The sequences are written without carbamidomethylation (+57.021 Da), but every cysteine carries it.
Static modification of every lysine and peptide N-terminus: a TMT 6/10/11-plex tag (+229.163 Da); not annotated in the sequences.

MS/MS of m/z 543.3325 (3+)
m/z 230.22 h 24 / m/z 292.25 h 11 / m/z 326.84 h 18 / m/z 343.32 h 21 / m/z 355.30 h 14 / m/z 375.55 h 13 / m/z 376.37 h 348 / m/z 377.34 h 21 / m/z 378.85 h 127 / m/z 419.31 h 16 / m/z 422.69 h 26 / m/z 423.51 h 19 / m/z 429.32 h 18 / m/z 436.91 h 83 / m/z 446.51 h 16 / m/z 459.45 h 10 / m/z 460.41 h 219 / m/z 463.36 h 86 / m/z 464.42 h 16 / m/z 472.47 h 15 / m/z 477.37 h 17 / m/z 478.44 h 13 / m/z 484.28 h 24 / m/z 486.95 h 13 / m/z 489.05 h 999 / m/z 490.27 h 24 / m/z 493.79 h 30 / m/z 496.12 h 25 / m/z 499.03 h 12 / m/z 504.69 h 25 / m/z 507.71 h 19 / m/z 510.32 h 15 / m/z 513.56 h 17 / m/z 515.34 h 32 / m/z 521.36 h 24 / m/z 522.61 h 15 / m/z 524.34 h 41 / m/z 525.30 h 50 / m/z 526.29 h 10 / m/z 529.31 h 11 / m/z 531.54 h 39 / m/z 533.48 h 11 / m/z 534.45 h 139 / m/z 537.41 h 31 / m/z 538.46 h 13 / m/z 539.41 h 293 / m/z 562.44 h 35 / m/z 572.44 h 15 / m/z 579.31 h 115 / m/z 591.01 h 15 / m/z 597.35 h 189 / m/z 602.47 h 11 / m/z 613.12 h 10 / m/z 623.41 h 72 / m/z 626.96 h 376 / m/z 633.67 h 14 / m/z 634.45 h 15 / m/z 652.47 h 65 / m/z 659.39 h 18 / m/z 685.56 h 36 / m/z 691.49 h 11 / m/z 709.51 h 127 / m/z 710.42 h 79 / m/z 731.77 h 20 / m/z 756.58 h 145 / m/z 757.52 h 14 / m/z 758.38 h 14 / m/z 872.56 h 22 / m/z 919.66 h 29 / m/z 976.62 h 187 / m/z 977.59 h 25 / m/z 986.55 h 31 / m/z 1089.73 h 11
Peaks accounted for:
- 376.37: y1 +K
- 539.41: y2 +Y
- 652.47: y3 +I
- 709.51: y4 +G
- 872.56: y5 +Y
- 436.91: y5 2+
- 685.56: b5
- 343.32: b5 2+
- 756.58: b6 +A
- 378.85: b6 2+
- 919.66: b7 +Y
- 460.41: b7 2+
- 976.62: b8 +G
- 489.05: b8 2+
- 626.96: b10 2+ +IY
- 521.36: y2-H2O
- 463.36: y6-H2O 2+
- 377.34: y1 M+1
- 757.52: b6 M+1
- 977.59: b8 M+1
ID: TAVALAYGIYK
Certainty: firm, 99%
Alternatives: none found
Modifications: only the fixed ones; Elemental formula: C72[13C]8H128N14[15N]2O19; Monoisotopic mass: 1626.9751 Da; Share of listed intensity explained: 68%; Backbone bonds with an ion: 6 of 10; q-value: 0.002; Peptide ends: one end was not made by the enzyme; Residues whose order the peaks leave open: T1-L5

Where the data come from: The biological material was derived from Homo sapiens. Sample details: run type: fraction series; strain: Jurkat; material: cells; health: T-cell acute lymphoblastic leukemia cell line; time: 4 hours; tmt channels: vehicle (DMSO) x3, ALV1 1 µM, ALV2 1 µM; fraction: 14. Digestion was done with trypsin. Spectra from Orbitrap Fusion Lumos, fragmentation method CID. Low-resolution MS/MS; allow 0.5 m/z on fragment masses.